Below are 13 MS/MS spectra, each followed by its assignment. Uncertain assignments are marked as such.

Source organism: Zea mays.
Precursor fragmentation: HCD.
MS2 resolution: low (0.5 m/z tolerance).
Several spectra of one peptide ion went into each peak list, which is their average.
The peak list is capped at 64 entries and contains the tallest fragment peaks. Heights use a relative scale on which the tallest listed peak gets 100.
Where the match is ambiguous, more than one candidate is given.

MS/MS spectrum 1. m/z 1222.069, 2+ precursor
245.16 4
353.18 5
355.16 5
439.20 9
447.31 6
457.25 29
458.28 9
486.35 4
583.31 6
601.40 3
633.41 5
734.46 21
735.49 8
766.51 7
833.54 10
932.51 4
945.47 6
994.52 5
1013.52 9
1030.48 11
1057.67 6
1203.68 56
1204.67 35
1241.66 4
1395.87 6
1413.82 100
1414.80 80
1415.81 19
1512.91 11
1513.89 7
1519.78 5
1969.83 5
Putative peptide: SGWGSPDDEVPLPSWVTEEDLK
How sure: high
Also possible: nothing close
Cleavages seen: 6 of 21; Stretches of unproven order: S1-E9, P11-L12, P13-W15, E18-K22
Peak assignments: 447.31: a5, 457.25: b5-H2O, 458.28: b5-H2O isotope, 486.35: y4-H2O, 633.41: y5, 734.46: y6, 735.49: y6 isotope, 833.54: y7, 1013.52: b10-NH3, 1030.48: b10, 1203.68: y10, 1204.67: y10 isotope, 1395.87: y12-H2O, 1413.82: y12, 1414.80: y12 isotope, 1512.91: y13, 1513.89: y13 isotope

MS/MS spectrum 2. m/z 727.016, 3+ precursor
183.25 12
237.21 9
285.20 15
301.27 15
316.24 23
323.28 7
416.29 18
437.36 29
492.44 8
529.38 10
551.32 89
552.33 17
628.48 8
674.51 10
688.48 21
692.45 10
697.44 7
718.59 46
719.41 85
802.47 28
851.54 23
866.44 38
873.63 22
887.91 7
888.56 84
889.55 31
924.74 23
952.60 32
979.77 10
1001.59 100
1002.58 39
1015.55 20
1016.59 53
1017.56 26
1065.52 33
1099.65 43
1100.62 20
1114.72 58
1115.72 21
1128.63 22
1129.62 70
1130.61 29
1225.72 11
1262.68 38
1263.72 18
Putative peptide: RM[Oxidation]SC[Carbamidomethyl]PAM[Oxidation]AQLLSNTLYYK
How sure: high
Also possible: nothing close
Cleavages seen: 7 of 17; Stretches of unproven order: R1-C4, P5-A6, A8-Q9, S12-L15, Y16-K18
Peak assignments: 237.21: y3²⁺, 551.32: b4, 552.33: b4 isotope, 719.41: b6, 866.44: b7, 888.56: y7, 889.55: y7 isotope, 1001.59: y8, 1002.58: y8 isotope, 1065.52: b9, 1114.72: y9, 1115.72: y9 isotope, 1225.72: y10-NH3

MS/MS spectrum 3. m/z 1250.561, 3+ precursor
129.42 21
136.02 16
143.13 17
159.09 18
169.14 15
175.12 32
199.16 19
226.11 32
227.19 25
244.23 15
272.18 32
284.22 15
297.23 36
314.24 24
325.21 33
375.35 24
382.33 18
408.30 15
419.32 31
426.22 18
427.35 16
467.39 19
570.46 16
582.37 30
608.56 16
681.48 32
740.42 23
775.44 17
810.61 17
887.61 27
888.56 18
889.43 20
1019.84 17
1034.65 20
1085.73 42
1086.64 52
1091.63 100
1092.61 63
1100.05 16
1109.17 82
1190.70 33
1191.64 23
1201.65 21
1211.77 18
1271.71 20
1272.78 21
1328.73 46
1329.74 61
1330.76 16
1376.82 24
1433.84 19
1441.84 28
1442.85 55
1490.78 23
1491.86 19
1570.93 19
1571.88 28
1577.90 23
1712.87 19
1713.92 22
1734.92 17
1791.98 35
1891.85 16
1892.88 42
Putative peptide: TMM[Oxidation]EGWHPQQIDELPESFSGGWVGFFSYDTVR
How sure: moderate
Also possible: TM[Oxidation]MEGWHPQQIDELPESFSGGWVGFFSYDTVR (very low); TMMEGW[Oxidation]HPQQIDELPESFSGGWVGFFSYDTVR (very low)
Peak assignments, assuming the first: 159.09: immonium W, 175.12: y1, 375.35: y3, 740.42: y6, 887.61: y7, 888.56: y7 isotope, 889.43: b7, 1019.84: y18²⁺, 1034.65: y8, 1091.63: y9, 1092.61: y9 isotope, 1190.70: y10, 1191.64: y10 isotope, 1271.71: b22-H2O²⁺, 1376.82: y11, 1433.84: y12, 1490.78: y13, 1491.86: y13 isotope, 1577.90: y14, 1712.87: b14, 1713.92: b14 isotope, 1791.98: b15-H2O

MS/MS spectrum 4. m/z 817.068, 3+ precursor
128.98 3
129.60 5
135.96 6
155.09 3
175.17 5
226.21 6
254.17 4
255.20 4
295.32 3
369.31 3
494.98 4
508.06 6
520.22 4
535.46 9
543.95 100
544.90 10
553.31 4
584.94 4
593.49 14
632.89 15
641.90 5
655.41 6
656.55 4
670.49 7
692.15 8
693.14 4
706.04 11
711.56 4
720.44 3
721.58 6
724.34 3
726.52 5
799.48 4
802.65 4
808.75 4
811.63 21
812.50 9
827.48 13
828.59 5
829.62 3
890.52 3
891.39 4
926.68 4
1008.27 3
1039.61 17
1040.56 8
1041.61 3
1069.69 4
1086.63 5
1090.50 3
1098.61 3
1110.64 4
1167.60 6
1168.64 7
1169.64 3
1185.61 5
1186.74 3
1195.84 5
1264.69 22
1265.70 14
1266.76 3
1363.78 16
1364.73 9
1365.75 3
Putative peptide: RPRPTEFSDVPGAPDTAGYYPR
How sure: very high
Also possible: nothing close
Cleavages seen: 13 of 21; Stretches of unproven order: R1-P2, R3-E6, F7-D9, P14-D15, Y20-P21
Peak assignments: 175.17: y1, 226.21: a2, 255.20: y2-NH3, 369.31: b6²⁺, 543.95: b9²⁺, 593.49: b10²⁺, 632.89: y12²⁺ or b11-H2O²⁺, 641.90: b11²⁺, 655.41: y5, 670.49: b12²⁺, 706.04: b13²⁺, 720.44: b6-NH3, 726.52: y6, 827.48: y7, 828.59: y7 isotope, 926.68: b18²⁺, 1008.27: b19²⁺, 1039.61: y9, 1040.56: y9 isotope, 1086.63: b9, 1098.61: y20²⁺, 1110.64: y10, 1167.60: y11, 1168.64: b10-NH3, 1169.64: b10-NH3 isotope, 1185.61: b10, 1186.74: b10 isotope, 1264.69: y12, 1265.70: y12 isotope, 1363.78: y13, 1364.73: y13 isotope

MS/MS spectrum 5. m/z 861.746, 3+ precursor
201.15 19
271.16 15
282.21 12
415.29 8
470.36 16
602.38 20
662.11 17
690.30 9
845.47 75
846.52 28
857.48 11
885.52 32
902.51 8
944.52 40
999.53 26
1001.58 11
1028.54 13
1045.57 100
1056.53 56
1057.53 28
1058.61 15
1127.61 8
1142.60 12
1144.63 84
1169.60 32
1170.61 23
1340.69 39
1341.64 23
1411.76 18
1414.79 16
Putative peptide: RESYWYNGIGNVVTVDQDPNTR
How sure: high
Also possible: nothing close
Cleavages seen: 10 of 21; Stretches of unproven order: R1-Y6, G10-N11, D16-Q17, D18-R22
Peak assignments: 470.36: y4-NH3, 602.38: y5, 662.11: b11-H2O²⁺, 845.47: y7, 846.52: y7 isotope, 857.48: a6, 885.52: b6, 944.52: y8, 999.53: b7, 1028.54: y9-NH3 or a8, 1045.57: y9, 1056.53: b8, 1057.53: b8 isotope, 1127.61: y10-NH3, 1144.63: y10, 1169.60: b9, 1170.61: b9 isotope, 1340.69: b11, 1341.64: b11 isotope, 1411.76: a12, 1414.79: y13

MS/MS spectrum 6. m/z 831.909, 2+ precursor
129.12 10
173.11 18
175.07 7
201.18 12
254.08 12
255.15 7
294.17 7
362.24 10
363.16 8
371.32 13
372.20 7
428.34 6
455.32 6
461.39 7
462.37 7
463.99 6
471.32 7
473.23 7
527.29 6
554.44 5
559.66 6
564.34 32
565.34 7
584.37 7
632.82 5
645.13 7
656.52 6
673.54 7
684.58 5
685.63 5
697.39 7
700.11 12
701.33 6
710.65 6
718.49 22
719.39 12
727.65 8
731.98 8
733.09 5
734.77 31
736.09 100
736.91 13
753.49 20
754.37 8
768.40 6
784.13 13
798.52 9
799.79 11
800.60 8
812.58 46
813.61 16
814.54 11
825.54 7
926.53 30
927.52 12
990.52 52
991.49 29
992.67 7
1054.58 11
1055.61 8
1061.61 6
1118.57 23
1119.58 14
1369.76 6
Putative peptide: TVSSGLGAPGSSRPDM[Oxidation]K
How sure: high
Also possible: nothing close
Cleavages seen: 5 of 16; Stretches of unproven order: T1-V2, S3-L6, P9-D15, M16-K17
Peak assignments: 129.12: y1-H2O, 173.11: a2, 201.18: b2, 294.17: y2, 527.29: b6-H2O, 584.37: b7-H2O, 673.54: b8, 731.98: y15²⁺, 990.52: y9, 991.49: y9 isotope, 1061.61: y10, 1118.57: y11, 1119.58: y11 isotope, 1369.76: b15

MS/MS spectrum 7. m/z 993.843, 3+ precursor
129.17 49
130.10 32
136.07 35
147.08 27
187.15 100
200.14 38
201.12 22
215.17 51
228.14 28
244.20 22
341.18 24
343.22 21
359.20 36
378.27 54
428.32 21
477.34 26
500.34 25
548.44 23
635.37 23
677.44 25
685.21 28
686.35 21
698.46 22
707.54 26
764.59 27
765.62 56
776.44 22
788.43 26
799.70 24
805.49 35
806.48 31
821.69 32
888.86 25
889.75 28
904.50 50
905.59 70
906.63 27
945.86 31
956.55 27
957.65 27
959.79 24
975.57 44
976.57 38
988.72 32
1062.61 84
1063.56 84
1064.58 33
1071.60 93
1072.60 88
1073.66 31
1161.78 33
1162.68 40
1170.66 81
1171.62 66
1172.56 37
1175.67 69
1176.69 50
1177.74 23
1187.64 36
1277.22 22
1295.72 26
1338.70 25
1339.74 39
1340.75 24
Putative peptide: TIVDLREEDVKDDLYLSAVQEAVSSGK
How sure: very high
Also possible: nothing close
Cleavages seen: 18 of 26; Stretches of unproven order: T1-I2, D4-R6, K11-D12, D13-L14, S24-G26
Peak assignments: 129.17: y1-H2O, 136.07: immonium Y, 147.08: y1, 187.15: a2, 215.17: b2, 378.27: y4, 477.34: y5, 548.44: y6, 677.44: y7, 698.46: b6, 707.54: b12²⁺, 788.43: y8-NH3, 805.49: y8, 821.69: b14²⁺, 889.75: y24³⁺, 904.50: y9, 905.59: y17²⁺, 956.55: b8, 959.79: b16²⁺, 975.57: y10, 1062.61: y11, 1071.60: b9, 1170.66: b10, 1171.62: b10 isotope, 1175.67: y12, 1176.69: y12 isotope, 1338.70: y13

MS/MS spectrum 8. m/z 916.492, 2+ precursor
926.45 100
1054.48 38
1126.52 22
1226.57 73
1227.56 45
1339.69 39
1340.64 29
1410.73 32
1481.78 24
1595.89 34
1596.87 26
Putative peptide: VHNAALTAQPALVQNER
How sure: high
Also possible: nothing close
Cleavages seen: 7 of 16; Stretches of unproven order: V1-H2, T7-A8, P10-R17
Peak assignments: 926.45: y8, 1054.48: y9, 1226.57: y11, 1227.56: y11 isotope, 1339.69: y12, 1340.64: y12 isotope, 1410.73: y13, 1481.78: y14, 1595.89: y15, 1596.87: y15 isotope

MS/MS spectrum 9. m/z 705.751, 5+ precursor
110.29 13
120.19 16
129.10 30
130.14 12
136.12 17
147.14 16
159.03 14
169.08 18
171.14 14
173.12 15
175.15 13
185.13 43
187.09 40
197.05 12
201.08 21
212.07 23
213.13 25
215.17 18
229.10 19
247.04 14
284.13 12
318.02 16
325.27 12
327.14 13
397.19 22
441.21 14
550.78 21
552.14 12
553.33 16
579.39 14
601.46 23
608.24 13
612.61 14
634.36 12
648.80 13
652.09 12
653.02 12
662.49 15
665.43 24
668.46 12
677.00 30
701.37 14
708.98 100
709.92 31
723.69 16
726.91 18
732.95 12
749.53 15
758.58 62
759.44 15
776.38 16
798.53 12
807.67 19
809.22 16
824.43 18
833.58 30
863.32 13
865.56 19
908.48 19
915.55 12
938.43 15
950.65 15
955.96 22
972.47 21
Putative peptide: VLNNPNITVHFNTEAMDVVSNDKGQM[Oxidation]SGVHLK
How sure: very high
Also possible: nothing close
Cleavages seen: 14 of 31; Stretches of unproven order: V1-L2, P5-T13, E14-M16, N21-K23, Q25-S27, G28-V29, H30-L31
Peak assignments: 120.19: immonium F, 129.10: y1-H2O, 147.14: y1, 185.13: a2, 213.13: b2, 327.14: b3, 397.19: y3, 441.21: b4, 553.33: y5, 634.36: b6-H2O, 665.43: y12²⁺, 708.98: y13²⁺, 732.95: b13²⁺, 758.58: y14²⁺, 865.56: y16²⁺, 915.55: y8, 955.96: b17²⁺, 972.47: y9

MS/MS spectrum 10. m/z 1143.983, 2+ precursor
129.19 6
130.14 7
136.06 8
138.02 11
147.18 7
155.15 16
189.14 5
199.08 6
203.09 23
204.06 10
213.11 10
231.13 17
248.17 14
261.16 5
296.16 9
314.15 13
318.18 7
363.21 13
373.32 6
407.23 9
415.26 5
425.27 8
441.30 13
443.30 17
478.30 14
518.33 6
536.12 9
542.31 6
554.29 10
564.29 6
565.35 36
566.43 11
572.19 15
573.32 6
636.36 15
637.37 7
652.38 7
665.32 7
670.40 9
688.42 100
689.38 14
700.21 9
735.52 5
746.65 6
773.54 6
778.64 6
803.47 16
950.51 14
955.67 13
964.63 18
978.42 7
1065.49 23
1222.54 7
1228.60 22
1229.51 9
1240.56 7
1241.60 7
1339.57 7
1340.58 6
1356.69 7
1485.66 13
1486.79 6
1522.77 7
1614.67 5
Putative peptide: VMEPDTEEQYDFDPLDDTK
How sure: very high
Also possible: nothing close
Cleavages seen: 15 of 18; Stretches of unproven order: V1-M2, P4-D5, P14-L15
Peak assignments: 129.19: y1-H2O, 130.14: y1-NH3, 136.06: immonium Y, 147.18: y1, 203.09: a2, 213.11: b2-H2O, 231.13: b2, 248.17: y2, 363.21: y3, 478.30: y4, 554.29: b5-H2O, 572.19: b5, 670.40: y6-H2O, 688.42: y6, 689.38: y6 isotope, 803.47: y7, 950.51: y8, 955.67: y16-H2O²⁺, 964.63: y16²⁺, 1065.49: y9, 1222.54: b10, 1228.60: y10, 1229.51: y10 isotope, 1339.57: y11-NH3, 1340.58: y11-NH3 isotope, 1356.69: y11, 1485.66: y12, 1486.79: y12 isotope, 1614.67: y13

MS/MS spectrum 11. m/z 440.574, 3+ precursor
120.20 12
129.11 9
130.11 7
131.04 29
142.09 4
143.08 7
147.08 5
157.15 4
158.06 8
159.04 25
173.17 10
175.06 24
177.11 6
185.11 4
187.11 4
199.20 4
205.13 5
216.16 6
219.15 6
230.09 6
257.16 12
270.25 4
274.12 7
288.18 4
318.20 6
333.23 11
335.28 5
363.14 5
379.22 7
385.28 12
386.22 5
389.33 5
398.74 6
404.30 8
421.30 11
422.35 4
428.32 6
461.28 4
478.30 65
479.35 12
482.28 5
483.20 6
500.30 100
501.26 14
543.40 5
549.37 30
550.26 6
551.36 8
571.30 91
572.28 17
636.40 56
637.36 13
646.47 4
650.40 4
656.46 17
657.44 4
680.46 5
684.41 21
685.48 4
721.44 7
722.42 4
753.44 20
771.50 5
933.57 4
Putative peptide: RLDDALSAGFVR
How sure: very high
Also possible: nothing close
Cleavages seen: 10 of 11; Stretches of unproven order: R1-L2
Peak assignments: 120.20: immonium F, 129.11: a1, 157.15: y1-H2O, 158.06: y1-NH3, 175.06: y1, 257.16: y2-NH3, 270.25: b2, 274.12: y2, 385.28: b3, 404.30: y3-NH3, 421.30: y3, 422.35: y3 isotope, 461.28: y4-NH3, 478.30: y4, 479.35: y4 isotope, 482.28: b4-H2O, 500.30: b4, 501.26: b4 isotope, 549.37: y5, 550.26: y5 isotope, 571.30: b5, 572.28: b5 isotope, 636.40: y6, 637.36: y6 isotope, 684.41: b6, 685.48: b6 isotope, 753.44: b7-H2O, 771.50: b7

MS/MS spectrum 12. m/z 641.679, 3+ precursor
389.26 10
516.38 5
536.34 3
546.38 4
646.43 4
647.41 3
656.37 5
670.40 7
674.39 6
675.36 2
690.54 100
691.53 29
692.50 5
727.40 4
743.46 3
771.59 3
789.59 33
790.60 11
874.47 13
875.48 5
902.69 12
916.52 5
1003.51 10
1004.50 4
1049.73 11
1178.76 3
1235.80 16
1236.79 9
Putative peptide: SIGDTDVGEFIVPIPHVK
How sure: high
Also possible: nothing close
Cleavages seen: 6 of 17; Stretches of unproven order: S1-V7, P13-K18
Peak assignments: 516.38: y9-H2O²⁺, 670.40: b7-H2O, 690.54: y6, 691.53: y6 isotope, 727.40: b8-H2O, 771.59: y7-H2O, 789.59: y7, 790.60: y7 isotope, 874.47: b9, 875.48: b9 isotope, 902.69: y8, 1003.51: b10-H2O, 1004.50: b10-H2O isotope, 1049.73: y9, 1178.76: y10, 1235.80: y11, 1236.79: y11 isotope

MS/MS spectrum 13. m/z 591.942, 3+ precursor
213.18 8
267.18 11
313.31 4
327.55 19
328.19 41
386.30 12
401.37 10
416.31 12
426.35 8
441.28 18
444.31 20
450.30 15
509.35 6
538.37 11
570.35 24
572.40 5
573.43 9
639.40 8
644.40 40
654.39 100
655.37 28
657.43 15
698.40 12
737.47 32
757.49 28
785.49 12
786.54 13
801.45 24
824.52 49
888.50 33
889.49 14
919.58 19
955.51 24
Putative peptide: TSKPDDLESFFGM[Oxidation]GAR
How sure: high
Also possible: nothing close
Cleavages seen: 6 of 15; Stretches of unproven order: T1-D6, F11-G12, M13-R16
Peak assignments: 386.30: a4, 401.37: y7²⁺, 450.30: y4, 509.35: y9²⁺, 644.40: b6, 654.39: y6, 655.37: y6 isotope, 757.49: b7, 801.45: y7, 888.50: y8, 889.49: y8 isotope, 955.51: b9-H2O